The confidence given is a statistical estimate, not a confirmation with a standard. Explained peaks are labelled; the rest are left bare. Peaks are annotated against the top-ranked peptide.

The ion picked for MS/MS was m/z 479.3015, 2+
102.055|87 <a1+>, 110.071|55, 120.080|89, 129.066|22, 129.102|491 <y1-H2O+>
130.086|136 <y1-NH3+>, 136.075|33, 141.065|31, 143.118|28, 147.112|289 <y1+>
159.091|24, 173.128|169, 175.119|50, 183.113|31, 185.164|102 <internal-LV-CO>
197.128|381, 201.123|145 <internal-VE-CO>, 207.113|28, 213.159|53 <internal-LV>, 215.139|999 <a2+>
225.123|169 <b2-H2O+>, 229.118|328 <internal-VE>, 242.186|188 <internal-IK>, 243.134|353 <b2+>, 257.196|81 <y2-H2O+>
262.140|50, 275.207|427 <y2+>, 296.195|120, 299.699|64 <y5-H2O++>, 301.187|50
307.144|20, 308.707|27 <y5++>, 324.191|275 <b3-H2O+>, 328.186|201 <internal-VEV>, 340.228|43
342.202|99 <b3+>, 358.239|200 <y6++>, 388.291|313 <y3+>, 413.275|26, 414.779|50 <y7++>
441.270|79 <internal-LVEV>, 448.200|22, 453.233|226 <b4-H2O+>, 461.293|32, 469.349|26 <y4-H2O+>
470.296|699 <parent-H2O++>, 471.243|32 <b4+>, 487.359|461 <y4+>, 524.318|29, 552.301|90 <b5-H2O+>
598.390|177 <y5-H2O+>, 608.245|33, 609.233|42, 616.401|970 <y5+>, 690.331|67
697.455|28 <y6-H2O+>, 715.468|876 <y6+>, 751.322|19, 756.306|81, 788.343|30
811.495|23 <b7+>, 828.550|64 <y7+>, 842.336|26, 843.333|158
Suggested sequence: ELVEVIKK (prob. 99%)
Modifications: none | Mass error: -2.3 ppm | Matched intensity: 83% | Backbone bonds with an ion: 7 of 7 | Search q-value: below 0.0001 | Species: Homo sapiens | Residues the ladder does not order: none

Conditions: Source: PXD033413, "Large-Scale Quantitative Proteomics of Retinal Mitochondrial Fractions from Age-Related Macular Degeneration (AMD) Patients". Source organism: Homo sapiens. Experimental condition: material: retinal pigment epithelium, organelle-enriched fraction; clinical group: no AMD (Minnesota Grading System stage 1). Digested with trypsin. The instrument in this experiment was Orbitrap Fusion Lumos.